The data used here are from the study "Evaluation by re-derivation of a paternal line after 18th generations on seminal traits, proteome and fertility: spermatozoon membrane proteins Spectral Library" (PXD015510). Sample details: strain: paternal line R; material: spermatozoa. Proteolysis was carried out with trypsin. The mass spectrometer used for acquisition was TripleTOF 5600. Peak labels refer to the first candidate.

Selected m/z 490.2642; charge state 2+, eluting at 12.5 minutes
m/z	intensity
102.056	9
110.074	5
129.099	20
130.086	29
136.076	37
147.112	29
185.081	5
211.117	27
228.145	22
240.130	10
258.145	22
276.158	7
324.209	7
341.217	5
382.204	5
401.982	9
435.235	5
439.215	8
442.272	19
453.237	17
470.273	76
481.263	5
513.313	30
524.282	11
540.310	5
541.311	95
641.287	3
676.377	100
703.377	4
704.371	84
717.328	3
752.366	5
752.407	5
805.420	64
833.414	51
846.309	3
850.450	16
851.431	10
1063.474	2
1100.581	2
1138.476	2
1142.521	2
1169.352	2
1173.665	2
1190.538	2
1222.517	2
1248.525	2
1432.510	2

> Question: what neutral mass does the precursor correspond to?
The m/z less the proton mass (1.00728), all multiplied by 2, is 978.514 Da.

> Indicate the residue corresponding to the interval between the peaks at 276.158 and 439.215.
The difference is 163.057, which corresponds to tyrosine (Y), residue mass 163.063.

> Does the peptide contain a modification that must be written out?
No modification to report.

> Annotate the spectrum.
102.056 immonium E, 130.086 y1-NH3, 136.076 immonium Y, 147.112 y1, 211.117 b2-NH3, 228.145 b2, 258.145 y2-H2O, 276.158 y2, 439.215 y3, 453.237 b4-NH3, 470.273 b4, 481.263 p-H2O^2, 513.313 a5, 524.282 b5-NH3, 541.311 b5, 676.377 a6, 704.371 b6, 805.420 a7, 833.414 b7

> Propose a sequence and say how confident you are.
ARIEAYEK
Est. probability: 0.99

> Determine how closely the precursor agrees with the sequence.
We calculate m/z 490.2640, so the error is +0.4 ppm.